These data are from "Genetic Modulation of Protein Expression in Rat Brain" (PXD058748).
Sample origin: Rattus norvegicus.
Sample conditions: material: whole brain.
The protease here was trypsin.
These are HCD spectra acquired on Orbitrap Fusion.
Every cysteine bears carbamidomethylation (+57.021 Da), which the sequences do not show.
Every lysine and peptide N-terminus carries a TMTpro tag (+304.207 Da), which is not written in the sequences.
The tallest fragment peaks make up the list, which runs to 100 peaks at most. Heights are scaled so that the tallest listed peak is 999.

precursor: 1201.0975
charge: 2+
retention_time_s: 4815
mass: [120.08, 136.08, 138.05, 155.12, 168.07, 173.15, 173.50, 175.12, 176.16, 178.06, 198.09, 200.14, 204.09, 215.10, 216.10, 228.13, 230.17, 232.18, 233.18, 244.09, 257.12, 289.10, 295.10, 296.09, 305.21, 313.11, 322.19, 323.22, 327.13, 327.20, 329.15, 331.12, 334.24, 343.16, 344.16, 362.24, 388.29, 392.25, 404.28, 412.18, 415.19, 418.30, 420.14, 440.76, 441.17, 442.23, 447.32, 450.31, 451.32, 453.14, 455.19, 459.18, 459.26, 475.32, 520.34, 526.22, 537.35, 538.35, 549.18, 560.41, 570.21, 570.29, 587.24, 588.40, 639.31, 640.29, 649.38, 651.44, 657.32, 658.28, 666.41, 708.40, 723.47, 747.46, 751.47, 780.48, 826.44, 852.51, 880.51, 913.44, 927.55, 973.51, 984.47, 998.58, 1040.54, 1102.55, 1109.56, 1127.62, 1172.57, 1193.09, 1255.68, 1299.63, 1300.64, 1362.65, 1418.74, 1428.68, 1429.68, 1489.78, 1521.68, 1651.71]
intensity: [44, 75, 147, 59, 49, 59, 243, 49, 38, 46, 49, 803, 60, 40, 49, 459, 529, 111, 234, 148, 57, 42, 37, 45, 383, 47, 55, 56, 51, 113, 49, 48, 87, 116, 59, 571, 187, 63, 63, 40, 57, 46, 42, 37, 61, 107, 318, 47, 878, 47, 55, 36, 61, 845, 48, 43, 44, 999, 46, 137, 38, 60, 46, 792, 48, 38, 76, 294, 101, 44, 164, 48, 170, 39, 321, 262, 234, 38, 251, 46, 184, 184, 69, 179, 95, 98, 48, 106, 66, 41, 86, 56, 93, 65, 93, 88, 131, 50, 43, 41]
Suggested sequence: GLLYECCVEFCQSK (confidence 99%)
Mods: only the fixed ones
Chemical formula: C92[13C]14H167N21[15N]4O31S3
Calculated monoisotopic mass: 2400.1773 Da
Precursor error: +1.3 ppm
Explained intensity: 52%
Bond coverage: 12 of 13
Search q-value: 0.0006
Source protein: WD repeat domain 47 (Wdr47, G3V9M3)
Organism: Rattus norvegicus
Precursor neutral mass: 2400.180 Da
Fragment annotation: 538.35 -> y_2 | 451.32 -> y_1 | 475.32 -> b_2 | 588.40 -> b_3 | 362.24 -> b_1 | 305.21 -> whole tag | 751.47 -> b_4 | 447.32 -> a_2 | 880.51 -> b_5 | 826.44 -> y_4 | 973.51 -> y_5 | 723.47 -> a_4 | 666.41 -> y_3 | 560.41 -> a_3 | 1429.68 -> b_9 isotope | 1102.55 -> y_6 | 1040.54 -> b_6 | 1428.68 -> b_9 | 334.24 -> a_1 | 649.38 -> y_3-NH3 | 136.08 -> imm(Y) | 1299.63 -> b_8 | 198.09 -> internal QS-H2O | 216.10 -> internal QS | 520.34 -> y_2-H2O | 453.14 -> internal YEC | 549.18 -> internal ECCV | 120.08 -> imm(F) | 1521.68 -> y_9 | 289.10 -> internal CQ | 420.14 -> internal CCV | 852.51 -> a_5